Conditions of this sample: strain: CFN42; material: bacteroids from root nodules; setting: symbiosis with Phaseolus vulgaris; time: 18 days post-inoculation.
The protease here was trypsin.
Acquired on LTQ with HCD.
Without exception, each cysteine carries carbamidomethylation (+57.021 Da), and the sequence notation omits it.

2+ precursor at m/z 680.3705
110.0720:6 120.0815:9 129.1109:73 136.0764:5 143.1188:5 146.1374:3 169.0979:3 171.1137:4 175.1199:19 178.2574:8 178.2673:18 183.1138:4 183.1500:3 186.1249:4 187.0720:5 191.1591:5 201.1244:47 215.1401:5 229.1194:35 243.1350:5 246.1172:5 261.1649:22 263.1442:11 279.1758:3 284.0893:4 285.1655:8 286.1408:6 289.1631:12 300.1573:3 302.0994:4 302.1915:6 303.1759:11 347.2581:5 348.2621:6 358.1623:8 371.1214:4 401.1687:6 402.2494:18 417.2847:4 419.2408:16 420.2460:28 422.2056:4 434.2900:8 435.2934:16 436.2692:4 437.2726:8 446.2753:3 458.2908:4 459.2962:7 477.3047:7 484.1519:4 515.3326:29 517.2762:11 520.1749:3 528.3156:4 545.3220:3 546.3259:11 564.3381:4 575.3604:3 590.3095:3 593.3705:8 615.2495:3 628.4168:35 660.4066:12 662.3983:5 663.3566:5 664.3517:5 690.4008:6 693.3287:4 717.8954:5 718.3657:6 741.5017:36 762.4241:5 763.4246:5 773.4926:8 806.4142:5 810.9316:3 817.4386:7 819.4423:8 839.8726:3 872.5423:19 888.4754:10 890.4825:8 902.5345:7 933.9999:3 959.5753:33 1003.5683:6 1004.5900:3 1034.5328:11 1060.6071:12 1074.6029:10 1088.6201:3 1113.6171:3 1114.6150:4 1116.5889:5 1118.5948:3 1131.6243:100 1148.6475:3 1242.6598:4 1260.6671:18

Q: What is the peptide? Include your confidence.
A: VEGDSMLLLLNR, probability 99%

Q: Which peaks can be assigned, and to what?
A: 1131.6243 [y10+]; 201.1244 [a2+]; 741.5017 [y6+]; 628.4168 [y5+]; 229.1194 [b2+]; 959.5753 [y8+]; 515.3326 [y4+]; 872.5423 [y7+]; 175.1199 [y1+]; 402.2494 [y3+]; 1260.6671 [y11+]; 289.1631 [y2+]; 1074.6029 [y9+]; 286.1408 [b3+]; 401.1687 [b4+]; 1242.6598 [y11-H2O+]; 302.0994 [internal EGD]; 284.0893 [internal EGD-H2O]; 1114.6150 [y10-H2O+ M+1]; 1113.6171 [y10-H2O+]
Further peaks fit a co-eluting peptide: EGLGTEILTSALR [z=2] - 187.0720 [b2+]; 300.1573 [b3+]; 446.2753 [y4+]; 660.4066 [y6+]; 773.4926 [y7+]; 902.5345 [y8+]; 1060.6071 [y10+]